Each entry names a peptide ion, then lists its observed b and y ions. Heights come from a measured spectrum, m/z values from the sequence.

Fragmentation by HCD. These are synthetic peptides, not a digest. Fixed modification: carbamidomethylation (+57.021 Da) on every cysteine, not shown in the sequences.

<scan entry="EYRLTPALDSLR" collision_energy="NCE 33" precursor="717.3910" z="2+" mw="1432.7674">
<mz_values>175.119 288.203 293.113 375.235 386.222 416.222 449.214 472.764 490.262 562.298 571.338 573.793 603.346 652.870 663.346 674.383 771.436 831.436 872.484 944.520 985.568 1059.547 1146.579 1259.663</mz_values>
<intensity_values>2500 200 200 6299 200 200 1100 200 400 300 300 100 200 10000 900 300 3501 500 1600 600 1700 3799 700 500</intensity_values>
<assignment>"y1" "y2" "b2" "y3" "y7++" "b7++" "b3" "b8++" "y4" "b4" "y10++" "b10++" "y5" "y11++" "b5" "y6" "y7" "b7" "y8" "b8" "y9" "b9" "b10" "b11"</assignment>
</scan>

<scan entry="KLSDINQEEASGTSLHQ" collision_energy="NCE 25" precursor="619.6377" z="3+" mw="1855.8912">
<mz_values>147.076 242.186 284.135 293.153 321.664 329.218 336.190 365.180 397.219 400.219 400.698 444.245 464.740 484.251 529.262 557.329 564.780 585.299 593.770 608.296 636.807 642.321 650.792 671.372 687.331 729.353 799.431 800.390 855.918 864.905 928.473 929.432 1057.516 1128.553</mz_values>
<intensity_values>2400 800 2700 400 200 700 900 1300 1100 2400 1300 1300 4700 2700 5801 3999 3101 3201 300 3301 200 9702 400 2400 500 10000 3000 6802 600 200 2500 3501 2300 1200</intensity_values>
<assignment>"y1" "b2" "y2" "y5++" "y6++" "b3" "b6++" "y7++" "y3" "b7++" "y8++" "b4" "b8++" "y4" "b9++" "b5" "b10++" "y5" "y11++" "b11++" "b12++" "y6" "y12++" "b6" "b13++" "y7" "b7" "y8" "b16++" "y16++" "b8" "y9" "b9" "b10"</assignment>
</scan>

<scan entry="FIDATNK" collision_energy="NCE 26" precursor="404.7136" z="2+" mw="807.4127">
<mz_values>147.113 261.156 362.203 376.187 433.241 548.267 661.352</mz_values>
<intensity_values>300 1899 1000 200 1400 10000 2300</intensity_values>
<assignment>"y1" "y2" "y3" "b3" "y4" "y5" "y6"</assignment>
</scan>

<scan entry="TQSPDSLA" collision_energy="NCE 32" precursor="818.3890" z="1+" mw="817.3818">
<mz_values>203.139 230.114 290.171 317.146 405.198 502.251 529.225 589.283 616.257 729.341</mz_values>
<intensity_values>408 5103 510 3469 204 10000 510 4185 510 1021</intensity_values>
<assignment>"y2" "b2" "y3" "b3" "y4" "y5" "b5" "y6" "b6" "b7"</assignment>
</scan>

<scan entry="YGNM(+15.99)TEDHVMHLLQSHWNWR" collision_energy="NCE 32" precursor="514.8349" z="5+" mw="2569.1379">
<mz_values>175.119 221.092 331.164 335.135 361.198 399.693 443.209 459.571 475.241 503.251 507.239 536.273 563.781 581.960 620.323 661.320 663.316 666.261 688.852 696.999 746.011 754.372 798.379 803.907 885.411 1013.470 1126.554 1194.455 1239.638</mz_values>
<intensity_values>3201 2600 800 1500 1300 2500 1899 1899 5098 1200 1500 900 5498 4800 5601 10000 3501 1000 3401 5400 1801 5601 2300 2100 4099 2600 1500 800 700</intensity_values>
<assignment>"y1" "b2" "y4++" "b3" "y2" "y5++" "y6++" "y10+++" "y3" "y11+++" "y7++" "y12+++" "y8++" "y13+++" "y9++" "y4" "y15+++" "b11++" "y10++" "y16+++" "y17+++" "y11++" "y5" "y12++" "y6" "y7" "y8" "b10" "y9"</assignment>
</scan>

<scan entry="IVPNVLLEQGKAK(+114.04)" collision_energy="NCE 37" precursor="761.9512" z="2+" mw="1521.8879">
<mz_values>213.160 261.156 332.193 424.255 460.288 517.309 645.368 774.410 887.495 1000.579 1099.647 1213.690 1310.743</mz_values>
<intensity_values>2600 5898 3799 6499 5200 10000 3701 7100 8799 7700 4299 2700 2500</intensity_values>
<assignment>"b2" "y1" "y2" "b4" "y3" "y4" "y5" "y6" "y7" "y8" "y9" "y10" "y11"</assignment>
</scan>

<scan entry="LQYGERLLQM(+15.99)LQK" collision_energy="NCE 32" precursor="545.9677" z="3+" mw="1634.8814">
<mz_values>147.113 242.150 275.171 388.255 405.213 430.735 535.291 616.345 624.824 663.349 697.877 745.395 761.906 776.433 860.462 1248.641</mz_values>
<intensity_values>3301 4900 800 500 300 500 1000 3501 400 500 10000 700 2600 600 1000 600</intensity_values>
<assignment>"y1" "b2" "y2" "y3" "b3" "b7++" "y4" "y10++" "b10++" "y5" "y11++" "b12++" "y12++" "y6" "b7" "b10"</assignment>
</scan>

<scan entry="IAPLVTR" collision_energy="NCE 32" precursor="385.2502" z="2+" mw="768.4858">
<mz_values>175.119 185.128 276.167 293.190 375.235 488.319 585.372 656.409</mz_values>
<intensity_values>7402 1500 1200 4500 9102 9399 10000 1300</intensity_values>
<assignment>"y1" "b2" "y2" "y5++" "y3" "y4" "y5" "y6"</assignment>
</scan>

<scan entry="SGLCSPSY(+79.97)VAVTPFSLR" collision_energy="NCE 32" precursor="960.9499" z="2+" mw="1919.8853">
<mz_values>145.061 175.119 258.145 288.203 375.235 418.175 505.208 522.303 619.356 689.292 708.850 720.404 752.366 819.472 832.381 890.509 932.322 989.578 1031.390 1102.427 1201.496 1232.608 1302.544 1319.640 1416.692 1503.724</mz_values>
<intensity_values>100 800 1899 400 800 1000 600 200 9702 200 7700 10000 800 2900 200 5898 500 3301 500 500 300 1000 200 1400 7002 2600</intensity_values>
<assignment>"b2" "y1" "b3" "y2" "y3" "b4" "b5" "y4" "y5" "b7" "y12++" "y6" "y13++" "y7" "y14++" "y8" "b8" "y9" "b9" "b10" "b11" "y10" "b12" "y11" "y12" "y13"</assignment>
</scan>

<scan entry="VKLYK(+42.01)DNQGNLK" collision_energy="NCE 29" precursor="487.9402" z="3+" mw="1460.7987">
<mz_values>147.113 228.171 260.197 280.164 337.715 341.255 374.240 395.229 431.261 452.250 479.751 504.318 516.280 559.320 561.283 617.825 673.363 674.424 681.872 788.390 789.451 903.493 958.495 1121.559</mz_values>
<intensity_values>3000 3999 2300 200 800 1700 1000 200 10000 900 1700 1500 600 3000 900 300 5898 1000 2900 3999 1700 1000 1700 300</intensity_values>
<assignment>"y1" "b2" "y2" "y5++" "b5++" "b3" "y3" "b6++" "y4" "b7++" "y8++" "b4" "b8++" "y5" "y9++" "y10++" "y6" "b5" "y11++" "y7" "b6" "b7" "y8" "y9"</assignment>
</scan>